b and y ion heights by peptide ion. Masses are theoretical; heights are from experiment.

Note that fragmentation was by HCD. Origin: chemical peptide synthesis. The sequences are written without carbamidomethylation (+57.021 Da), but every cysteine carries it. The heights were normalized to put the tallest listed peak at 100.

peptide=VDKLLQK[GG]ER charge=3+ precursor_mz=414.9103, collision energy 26
175.119 4 y1
215.103 4 b2
304.162 8 y2
343.198 1 b3
394.225 2 y5^2
450.767 1 y6^2
456.282 4 b4
514.814 24 y7^2
546.299 20 y3
569.366 3 b5
572.328 100 y8^2
674.358 15 y4
787.442 16 y5
900.526 12 y6

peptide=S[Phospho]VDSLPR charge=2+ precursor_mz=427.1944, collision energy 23
175.119 2 y1
267.074 4 b2
272.172 22 y2
294.161 2 y5^2
382.101 1 b3
385.256 12 y3
472.288 38 y4
587.315 100 y5
686.383 6 y6

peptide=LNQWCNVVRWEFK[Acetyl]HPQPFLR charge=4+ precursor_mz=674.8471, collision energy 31
175.119 11 y1
228.134 27 b2
288.203 3 y2
356.193 7 b3
379.221 23 y6^2
447.751 8 y7^2
532.324 30 y4
594.658 11 y13^3
606.338 4 y9^2
627.681 4 y14^3
660.383 6 y5
665.695 22 y15^3
719.039 82 y16^3
757.436 98 y6
781.065 100 y17^3
823.751 39 y18^3
861.766 30 y19^3
891.484 7 y13^2
894.494 15 y7
998.039 14 y15^2
1078.055 22 y16^2
1171.094 11 y17^2
1261.631 5 b19^2

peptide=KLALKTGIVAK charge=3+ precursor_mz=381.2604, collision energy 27
147.113 30 y1
218.150 35 y2
242.186 14 b2
294.689 13 y6^2
313.223 10 b3
317.218 30 y3
328.229 6 b6^2
358.737 17 y7^2
413.281 3 b8^2
415.279 20 y8^2
426.307 25 b4
430.302 16 y4
450.797 74 y9^2
462.816 3 b9^2
487.324 71 y5
498.334 17 b10^2
507.340 100 y10^2
554.402 20 b5
588.372 74 y6
655.450 3 b6
712.472 1 b7
716.466 28 y7
825.556 4 b8
829.551 10 y8
900.588 3 y9

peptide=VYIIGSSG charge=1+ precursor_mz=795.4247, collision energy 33
163.071 5 y2
250.103 6 y3
263.139 100 b2
307.125 4 y4
376.223 42 b3
420.209 14 y5
489.307 2 b4
533.293 3 y6
546.329 2 b5

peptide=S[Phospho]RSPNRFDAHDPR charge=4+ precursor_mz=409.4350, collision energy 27
175.119 7 y1
262.632 7 y4^2
272.172 100 y2
298.151 16 y5^2
387.199 5 y3
408.867 2 y10^3
416.847 4 b10^3
455.189 6 b11^3
507.249 44 y8^2
520.719 7 b8^2
524.258 2 y4
556.238 4 b9^2

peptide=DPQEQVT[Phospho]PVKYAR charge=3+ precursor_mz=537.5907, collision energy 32
175.119 19 y1
213.087 25 b2
269.161 8 y4^2
341.146 11 b3
367.221 43 y6^2
409.219 34 y3
457.728 9 y7^2
470.188 7 b4
507.263 13 y8^2
537.314 100 y4
635.813 11 y10^2
699.842 5 y11^2
733.436 54 y6

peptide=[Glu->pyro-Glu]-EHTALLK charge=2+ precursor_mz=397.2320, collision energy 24
147.113 86 y1
249.098 100 b2
260.197 45 y2
341.716 9 y6^2
350.146 52 b3
373.281 28 y3
421.183 86 b4
444.318 53 y4
534.267 96 b5
545.366 96 y5
647.351 15 b6

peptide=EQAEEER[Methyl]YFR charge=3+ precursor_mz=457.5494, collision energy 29
175.119 4 y1
258.108 2 b2
322.187 1 y2
328.187 6 y4^2
392.709 18 y5^2
457.230 30 y6^2
485.251 3 y3
521.751 32 y7^2
557.270 100 y8^2
621.299 7 y9^2